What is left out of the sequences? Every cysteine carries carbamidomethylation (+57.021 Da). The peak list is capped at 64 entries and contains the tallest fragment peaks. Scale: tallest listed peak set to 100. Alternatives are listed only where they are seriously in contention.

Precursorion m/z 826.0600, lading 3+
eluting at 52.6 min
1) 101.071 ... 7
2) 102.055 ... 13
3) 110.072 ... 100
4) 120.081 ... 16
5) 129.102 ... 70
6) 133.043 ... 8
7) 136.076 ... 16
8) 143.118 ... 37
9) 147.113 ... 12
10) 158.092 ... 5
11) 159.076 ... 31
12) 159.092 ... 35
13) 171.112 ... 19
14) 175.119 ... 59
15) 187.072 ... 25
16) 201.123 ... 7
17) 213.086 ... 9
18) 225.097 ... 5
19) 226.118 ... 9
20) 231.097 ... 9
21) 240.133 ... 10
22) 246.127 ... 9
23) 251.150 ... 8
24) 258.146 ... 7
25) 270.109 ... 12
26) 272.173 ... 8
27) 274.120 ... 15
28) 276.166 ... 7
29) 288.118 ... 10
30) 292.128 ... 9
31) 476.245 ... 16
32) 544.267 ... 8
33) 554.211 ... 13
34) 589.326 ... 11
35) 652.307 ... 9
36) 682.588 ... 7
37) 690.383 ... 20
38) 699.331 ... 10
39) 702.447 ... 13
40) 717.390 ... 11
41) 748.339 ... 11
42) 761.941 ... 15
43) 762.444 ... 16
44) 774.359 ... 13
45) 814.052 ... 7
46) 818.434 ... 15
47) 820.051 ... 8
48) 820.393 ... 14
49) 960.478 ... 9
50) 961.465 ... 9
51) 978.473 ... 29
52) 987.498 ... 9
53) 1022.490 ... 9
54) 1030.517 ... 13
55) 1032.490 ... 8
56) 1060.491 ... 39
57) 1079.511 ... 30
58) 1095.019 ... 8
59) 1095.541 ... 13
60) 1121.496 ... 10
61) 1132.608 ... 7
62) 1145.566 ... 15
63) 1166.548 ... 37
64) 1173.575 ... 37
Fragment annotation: y1 +R 175.119 | y4 +SVD 476.245 | y5 +I 589.326 | y6 +T 690.383 | y7 +Q 818.434 | y8 +C 978.473 | y9 +T 1079.511 | y10 +S 1166.548 | y11^2 +H 652.307 | y18^2 1030.517 | y19^2 +E 1095.019 | y20^2 +T 1145.566 | b2 +DA 187.072 | b3 +T 288.118 | b10 1060.491 | b11 +L 1173.575 | b13^2 +HS 699.331 | y1-NH3 158.092 | b3-H2O 270.109 | a2 159.076 | a10 1032.490 | precursor-H2O^3 820.051 | precursor-NH3^3 820.393 | int. IS 201.123 | int. TE-H2O 213.086 | int. HS 225.097 | int. TE 231.097 | int. LH 251.150 | Imm-Q 101.071 | Imm-E 102.055 | Imm-H 110.072 | Imm-C(cam) 133.043
Potential peptides:
- DATESTARVELHSTCQTISVDR 99%
Modified residues: only the fixed ones; Chemical formula: C99H166N32O40S; Source protein: Transcription elongation factor SPT5 (SUPT5H, O00267); Location: 726-747; Organism: Homo sapiens; Order not fixed by the main ion series: D1-A2, S5-E10, S19-D21

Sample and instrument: The sample under study is from Homo sapiens. Conditions of this sample: material: peripheral blood mononuclear cells; treatment: inflammatory stimulation plus dexamethasone; extract: nuclear proteins; method: Q Exactive LC-MS/MS. Digest: trypsin. For these spectra the fragmentation method was HCD.